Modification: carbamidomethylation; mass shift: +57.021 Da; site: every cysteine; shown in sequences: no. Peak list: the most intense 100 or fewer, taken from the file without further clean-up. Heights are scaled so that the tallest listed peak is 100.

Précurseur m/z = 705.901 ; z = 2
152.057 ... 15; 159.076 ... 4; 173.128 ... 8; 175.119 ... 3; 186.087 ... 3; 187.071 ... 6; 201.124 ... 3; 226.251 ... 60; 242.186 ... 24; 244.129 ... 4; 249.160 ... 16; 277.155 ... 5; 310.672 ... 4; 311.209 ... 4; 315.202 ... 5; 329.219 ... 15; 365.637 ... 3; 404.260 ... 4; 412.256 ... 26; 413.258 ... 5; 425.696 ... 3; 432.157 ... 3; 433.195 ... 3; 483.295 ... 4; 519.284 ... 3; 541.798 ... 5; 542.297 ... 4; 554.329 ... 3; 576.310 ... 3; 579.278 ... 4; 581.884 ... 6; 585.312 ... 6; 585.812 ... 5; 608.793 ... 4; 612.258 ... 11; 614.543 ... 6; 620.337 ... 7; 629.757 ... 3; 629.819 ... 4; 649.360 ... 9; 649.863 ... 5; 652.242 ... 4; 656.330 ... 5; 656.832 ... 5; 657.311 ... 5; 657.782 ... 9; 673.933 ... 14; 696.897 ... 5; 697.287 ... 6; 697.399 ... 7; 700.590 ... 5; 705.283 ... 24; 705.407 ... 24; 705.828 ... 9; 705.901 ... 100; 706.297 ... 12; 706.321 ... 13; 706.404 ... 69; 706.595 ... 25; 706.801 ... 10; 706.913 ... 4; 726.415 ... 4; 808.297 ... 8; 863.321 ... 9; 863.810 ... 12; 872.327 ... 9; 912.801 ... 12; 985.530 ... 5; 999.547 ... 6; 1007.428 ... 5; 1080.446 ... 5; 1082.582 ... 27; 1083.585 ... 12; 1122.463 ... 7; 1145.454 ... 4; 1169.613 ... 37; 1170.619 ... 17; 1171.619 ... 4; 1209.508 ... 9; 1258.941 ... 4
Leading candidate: IKSPSATTAAAPPAK, 0.99
Intensity explained: 49% | Bonds covered: 9 of 14 | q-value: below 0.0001 | Measured neutral mass: 1409.787 Da | Residues whose order the peaks leave open: S5-T7, T8-A9, P13-K15
Ions assigned:
- prec^2+, 705.901
- prec^2+ isotope, 706.404
- y13, 1169.613
- y12, 1082.582
- y4, 412.256
- b2, 242.186
- y13 isotope, 1170.619
- b3, 329.219
- y12 isotope, 1083.585
- y14^2+, 649.360
- prec-H2O^2+ isotope, 697.399
- y13^2+, 585.312
- b11, 999.547
- prec-H2O^2+, 696.897
- y13^2+ isotope, 585.812
- y12^2+, 541.798
- y4 isotope, 413.258
- y11, 985.530
- y3, 315.202
- y14^2+ isotope, 649.863
- y5, 483.295
- int(TAA), 244.129
- y12^2+ isotope, 542.297
- b3-H2O, 311.209
- y8, 726.415
- y13 2nd isotope, 1171.619
- y13-H2O^2+, 576.310
- y6, 554.329
- y2-NH3, 201.124

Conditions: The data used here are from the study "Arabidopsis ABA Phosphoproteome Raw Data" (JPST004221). The biological source of the sample is Arabidopsis thaliana. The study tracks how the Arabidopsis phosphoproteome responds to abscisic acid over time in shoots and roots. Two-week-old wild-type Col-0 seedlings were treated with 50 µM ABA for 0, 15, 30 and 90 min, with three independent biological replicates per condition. Sample conditions: strain: Col-0; genotype: wild type; material: root; treatment: abscisic acid (ABA); dose: 50 µM; time: 0 min; extract: phosphopeptide enrichment (HAMMOC). Digestion of the proteins employed trypsin. Acquisition: HCD on Q Exactive.